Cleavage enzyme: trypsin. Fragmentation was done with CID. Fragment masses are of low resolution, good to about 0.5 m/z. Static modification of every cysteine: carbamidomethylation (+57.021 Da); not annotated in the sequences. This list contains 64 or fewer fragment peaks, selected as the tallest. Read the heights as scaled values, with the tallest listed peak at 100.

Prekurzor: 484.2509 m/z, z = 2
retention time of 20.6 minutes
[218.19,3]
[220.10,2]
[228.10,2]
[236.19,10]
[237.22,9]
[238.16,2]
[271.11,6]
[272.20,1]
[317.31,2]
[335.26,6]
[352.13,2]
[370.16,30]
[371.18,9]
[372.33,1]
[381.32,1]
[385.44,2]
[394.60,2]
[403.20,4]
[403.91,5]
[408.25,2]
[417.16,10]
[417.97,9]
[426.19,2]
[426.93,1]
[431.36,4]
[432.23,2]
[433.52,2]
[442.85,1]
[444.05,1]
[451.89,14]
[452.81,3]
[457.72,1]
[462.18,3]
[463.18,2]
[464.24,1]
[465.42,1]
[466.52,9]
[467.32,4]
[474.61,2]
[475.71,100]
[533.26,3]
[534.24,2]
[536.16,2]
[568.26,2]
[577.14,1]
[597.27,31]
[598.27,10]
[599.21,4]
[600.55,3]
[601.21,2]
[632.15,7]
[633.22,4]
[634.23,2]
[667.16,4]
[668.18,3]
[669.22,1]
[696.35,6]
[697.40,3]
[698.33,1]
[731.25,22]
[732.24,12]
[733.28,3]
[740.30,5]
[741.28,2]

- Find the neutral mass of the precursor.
  Subtract 1.00728 from the m/z and multiply the result by 2: 966.487 Da.

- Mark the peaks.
  462.18 [y4] | 740.30 [y6] | 236.19 [y2-H2O] | 696.35 [b6-H2O] | 475.71 [precursor-H2O^2] | 741.28 [y6 iso1]

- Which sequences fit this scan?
  QVYDAHTK(+6.02) (0.90)